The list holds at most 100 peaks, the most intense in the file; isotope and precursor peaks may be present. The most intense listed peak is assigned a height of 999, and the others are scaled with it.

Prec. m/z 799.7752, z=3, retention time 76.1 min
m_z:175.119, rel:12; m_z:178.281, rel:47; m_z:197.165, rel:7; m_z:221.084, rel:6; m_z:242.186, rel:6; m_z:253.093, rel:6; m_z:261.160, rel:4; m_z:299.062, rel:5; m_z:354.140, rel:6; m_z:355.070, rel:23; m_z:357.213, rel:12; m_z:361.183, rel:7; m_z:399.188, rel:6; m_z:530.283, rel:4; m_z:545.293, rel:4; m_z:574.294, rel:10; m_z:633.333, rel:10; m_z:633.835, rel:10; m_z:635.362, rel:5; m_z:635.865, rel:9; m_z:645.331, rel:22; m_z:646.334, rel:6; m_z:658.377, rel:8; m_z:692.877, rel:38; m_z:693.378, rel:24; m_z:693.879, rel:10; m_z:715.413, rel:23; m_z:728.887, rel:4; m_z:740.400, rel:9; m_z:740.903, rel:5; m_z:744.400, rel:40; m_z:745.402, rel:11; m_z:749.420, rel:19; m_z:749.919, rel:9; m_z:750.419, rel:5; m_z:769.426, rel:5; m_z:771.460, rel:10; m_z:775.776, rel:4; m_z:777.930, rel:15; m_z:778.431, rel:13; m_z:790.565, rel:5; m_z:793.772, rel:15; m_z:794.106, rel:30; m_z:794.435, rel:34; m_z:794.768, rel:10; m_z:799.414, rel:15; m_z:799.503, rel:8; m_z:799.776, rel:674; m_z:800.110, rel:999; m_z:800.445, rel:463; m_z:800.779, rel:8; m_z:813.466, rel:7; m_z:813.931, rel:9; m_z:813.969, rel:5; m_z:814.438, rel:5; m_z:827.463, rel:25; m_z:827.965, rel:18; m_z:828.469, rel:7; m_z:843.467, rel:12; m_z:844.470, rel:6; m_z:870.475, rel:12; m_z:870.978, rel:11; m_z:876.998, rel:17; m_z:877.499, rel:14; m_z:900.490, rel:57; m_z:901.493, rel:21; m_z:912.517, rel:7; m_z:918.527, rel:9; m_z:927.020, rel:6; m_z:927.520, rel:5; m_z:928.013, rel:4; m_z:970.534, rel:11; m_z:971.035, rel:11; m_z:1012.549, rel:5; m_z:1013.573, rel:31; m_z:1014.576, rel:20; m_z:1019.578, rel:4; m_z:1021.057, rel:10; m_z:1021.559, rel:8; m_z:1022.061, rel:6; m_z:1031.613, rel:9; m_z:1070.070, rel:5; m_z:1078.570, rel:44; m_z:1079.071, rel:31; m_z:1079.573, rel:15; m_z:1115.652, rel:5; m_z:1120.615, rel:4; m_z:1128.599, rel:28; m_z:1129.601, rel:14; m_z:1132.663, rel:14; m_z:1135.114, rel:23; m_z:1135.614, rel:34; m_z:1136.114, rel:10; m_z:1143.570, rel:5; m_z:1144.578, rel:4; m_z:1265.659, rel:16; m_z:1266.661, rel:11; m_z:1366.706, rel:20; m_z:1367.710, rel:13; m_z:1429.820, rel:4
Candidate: KIDTSIIFITHDLGVVANVADR
Confidence in the match: 99%
Chemical formula: C107H177N29O33; Monoisotopic mass: 2396.3064 Da; Matched intensity: 94%; Bonds covered: 19 of 21; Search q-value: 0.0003; Source protein: Oligopeptide transport ATP-binding protein OppD (oppD, P24136); Location: 207-228; Species: Bacillus subtilis; Order not shown by the fragments: N18-V19, A20-D21
Ion assignments: 175.119 y1; 242.186 b2; 253.093 int HD; 261.160 int IF; 354.140 int THD; 357.213 b3; 361.183 y3; 545.293 b5; 574.294 y5; 633.333 y12^2+; 633.835 y12^2+ iso1; 635.362 b11^2+; 645.331 y6; 646.334 y6 iso1; 658.377 b6; 692.877 b12^2+; 693.378 b12^2+ iso1; 693.879 b12^2+ iso2; 740.400 y14^2+; 740.903 y14^2+ iso1; 744.400 y7; 745.402 y7 iso1; 749.420 b13^2+; 749.919 b13^2+ iso1; 750.419 b13^2+ iso2; 771.460 b7; 777.930 b14^2+; 778.431 b14^2+ iso1; 793.772 precursor-H2O^3+; 794.106 precursor-NH3^3+; 794.435 precursor-NH3^3+ iso1; 794.768 precursor-NH3^3+ iso2; 799.776 precursor^3+; 800.110 precursor^3+ iso1; 800.445 precursor^3+ iso2; 800.779 precursor^3+ iso3; 813.931 y15^2+; 814.438 y15^2+ iso1; 827.463 b15^2+; 827.965 b15^2+ iso1; 828.469 b15^2+ iso2; 843.467 y8; 844.470 y8 iso1; 870.475 y16^2+; 870.978 y16^2+ iso1; 876.998 b16^2+; 877.499 b16^2+ iso1; 900.490 y9; 901.493 y9 iso1; 912.517 b17^2+; 918.527 b8; 927.020 y17^2+; 927.520 y17^2+ iso1; 970.534 y18^2+; 971.035 y18^2+ iso1; 1012.549 y19-NH3^2+; 1013.573 y10; 1014.576 y10 iso1; 1021.057 y19^2+; 1021.559 y19^2+ iso1; 1022.061 y19^2+ iso2; 1031.613 b9; 1078.570 y20^2+; 1079.071 y20^2+ iso1; 1079.573 y20^2+ iso2; 1128.599 y11; 1129.601 y11 iso1; 1132.663 b10; 1135.114 y21^2+; 1135.614 y21^2+ iso1; 1136.114 y21^2+ iso2; 1265.659 y12; 1266.661 y12 iso1; 1366.706 y13; 1367.710 y13 iso1

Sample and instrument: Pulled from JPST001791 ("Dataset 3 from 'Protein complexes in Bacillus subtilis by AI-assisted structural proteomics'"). The sample material stems from Bacillus subtilis subsp. subtilis str. 168. Experimental condition: strain: 168; material: cells, soluble proteome; treatment: in-cell crosslinking with DSSO; extract: crosslinked peptides enriched by cation exchange and size exclusion chromatography. The protease used was trypsin. The instrument was Orbitrap Fusion Lumos.